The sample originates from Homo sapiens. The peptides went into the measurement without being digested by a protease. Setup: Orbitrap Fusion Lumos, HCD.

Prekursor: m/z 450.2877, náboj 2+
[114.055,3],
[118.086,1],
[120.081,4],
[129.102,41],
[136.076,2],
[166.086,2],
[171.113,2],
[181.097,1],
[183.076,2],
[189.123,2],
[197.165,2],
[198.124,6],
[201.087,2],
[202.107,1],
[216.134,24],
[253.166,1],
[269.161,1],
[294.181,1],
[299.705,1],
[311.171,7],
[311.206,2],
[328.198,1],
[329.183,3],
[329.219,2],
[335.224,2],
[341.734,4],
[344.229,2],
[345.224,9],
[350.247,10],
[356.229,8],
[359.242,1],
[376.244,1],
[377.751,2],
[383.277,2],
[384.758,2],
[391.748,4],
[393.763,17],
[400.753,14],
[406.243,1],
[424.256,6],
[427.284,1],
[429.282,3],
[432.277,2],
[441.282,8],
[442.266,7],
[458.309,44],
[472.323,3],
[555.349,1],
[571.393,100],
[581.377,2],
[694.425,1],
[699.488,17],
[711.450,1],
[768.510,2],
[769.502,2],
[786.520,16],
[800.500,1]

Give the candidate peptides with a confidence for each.
[Acetyl]-ASKLLRAV
Confidence: 99%

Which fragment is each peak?
571.39 y5; 458.31 y4; 216.13 internal SK; 393.76 y7 2+; 699.49 y6; 786.52 y7; 350.25 y6 2+; 345.22 y3; 441.28 prec-H2O 2+; 356.23 b6 2+; 311.17 b3-H2O; 442.27 b4; 424.26 b4-H2O; 198.12 internal SK-H2O; 341.73 y6-NH3 2+; 391.75 b7 2+; 114.06 b1; 329.18 b3; 384.76 y7-H2O 2+; 383.28 internal LLR; 329.22 internal SKL; 201.09 b2; 311.21 internal SKL-H2O; 171.11 y2-H2O; 768.51 y7-H2O; 189.12 y2; 183.08 b2-H2O; 328.20 y3-NH3; 555.35 b5; 118.09 y1; 694.43 b6-NH3; 711.45 b6

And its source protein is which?
Adenylate kinase 4, mitochondrial (AK4, P27144), residues 2 to 9.

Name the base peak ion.
m/z 571.393 = y5; the last 5 residues (LLRAV), charge 1+.

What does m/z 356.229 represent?
The annotation at m/z 356.229 is b6 2+, which stands for the first 6 residues (ASKLLR), charge 2+.